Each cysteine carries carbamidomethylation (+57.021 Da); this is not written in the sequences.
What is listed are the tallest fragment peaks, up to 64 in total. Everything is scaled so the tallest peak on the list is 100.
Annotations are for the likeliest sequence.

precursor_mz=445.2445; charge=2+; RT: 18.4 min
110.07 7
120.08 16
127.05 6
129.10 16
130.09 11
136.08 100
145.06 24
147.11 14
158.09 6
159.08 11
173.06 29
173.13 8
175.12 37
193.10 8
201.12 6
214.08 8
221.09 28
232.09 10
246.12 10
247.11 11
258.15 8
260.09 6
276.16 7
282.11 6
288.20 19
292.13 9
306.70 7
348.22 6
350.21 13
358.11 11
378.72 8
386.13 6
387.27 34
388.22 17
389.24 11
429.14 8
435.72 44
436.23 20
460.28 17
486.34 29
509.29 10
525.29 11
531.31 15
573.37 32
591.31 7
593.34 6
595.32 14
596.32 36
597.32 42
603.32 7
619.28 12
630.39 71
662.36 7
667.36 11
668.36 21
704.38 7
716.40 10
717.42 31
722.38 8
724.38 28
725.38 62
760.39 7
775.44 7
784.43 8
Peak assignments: y1+ +R = 175.12, y2+ +L = 288.20, y3+ +V = 387.27, y4+ +V = 486.34, y5+ +S = 573.37, y6+ +G = 630.39, y7+ +S = 717.42, b2+ +DG = 173.06, b3+ +S = 260.09, y1-NH3+ = 158.09, y6-H2O++ = 306.70, y7-H2O++ = 350.21, y8-H2O++ = 378.72, b5-H2O+ = 386.13, a2+ = 145.06, a3+ = 232.09
Peptide call: DGSGSVVLR, probability 0.90
Elemental formula: C36H64N12O14; Mass error: +8.9 ppm; Bonds covered: 7 of 8

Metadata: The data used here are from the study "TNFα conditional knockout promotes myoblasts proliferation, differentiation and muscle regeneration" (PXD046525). Species: Mus musculus. Conditions of this sample: material: primary myoblasts; genotype: floxed control (Tnf flox); time: 2 days differentiation; extract: cytoplasmic protein fraction. Enzyme: trypsin. The spectra come from Orbitrap Exploris 480, and fragmentation was by HCD.